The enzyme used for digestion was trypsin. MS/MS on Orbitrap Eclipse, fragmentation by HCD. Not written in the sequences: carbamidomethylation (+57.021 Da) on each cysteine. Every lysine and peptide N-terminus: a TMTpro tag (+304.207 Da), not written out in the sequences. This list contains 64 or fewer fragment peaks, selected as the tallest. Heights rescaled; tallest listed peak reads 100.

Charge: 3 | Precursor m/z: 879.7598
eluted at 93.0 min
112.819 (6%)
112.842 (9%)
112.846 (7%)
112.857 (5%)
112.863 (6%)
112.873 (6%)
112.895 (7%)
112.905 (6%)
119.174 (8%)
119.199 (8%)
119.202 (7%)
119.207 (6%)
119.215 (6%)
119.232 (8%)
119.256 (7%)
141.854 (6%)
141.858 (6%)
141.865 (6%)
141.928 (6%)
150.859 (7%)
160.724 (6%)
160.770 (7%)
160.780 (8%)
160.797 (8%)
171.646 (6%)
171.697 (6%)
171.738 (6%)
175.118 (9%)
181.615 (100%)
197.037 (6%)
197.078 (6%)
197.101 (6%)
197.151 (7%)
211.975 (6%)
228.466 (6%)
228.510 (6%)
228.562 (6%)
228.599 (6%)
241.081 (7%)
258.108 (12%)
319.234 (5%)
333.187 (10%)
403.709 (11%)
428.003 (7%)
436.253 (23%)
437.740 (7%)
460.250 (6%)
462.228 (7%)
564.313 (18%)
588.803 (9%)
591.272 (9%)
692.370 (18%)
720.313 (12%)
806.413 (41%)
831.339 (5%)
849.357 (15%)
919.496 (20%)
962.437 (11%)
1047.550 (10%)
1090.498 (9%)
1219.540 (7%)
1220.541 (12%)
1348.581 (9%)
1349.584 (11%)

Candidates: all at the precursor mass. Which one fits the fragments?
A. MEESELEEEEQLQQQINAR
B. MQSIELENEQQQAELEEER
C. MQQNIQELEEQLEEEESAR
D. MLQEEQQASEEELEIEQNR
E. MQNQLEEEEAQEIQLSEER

C = MQQNIQELEEQLEEEESAR. Matched ions (b and y): 2 for A, 3 for B, 16 for C, 2 for D and 6 for E.

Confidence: confident, 99%
Fragment annotation:
- 806.413: b4
- 436.253: b1
- 919.496: b5
- 692.370: b3
- 564.313: b2
- 849.357: y7
- 720.313: y6
- 962.437: y8
- 1349.584: y11 13C
- 333.187: y3
- 1047.550: b6
- 1348.581: y11
- 1090.498: y9
- 591.272: y5
- 175.118: y1
- 462.228: y4
- 1219.540: y10
- 831.339: y7-H2O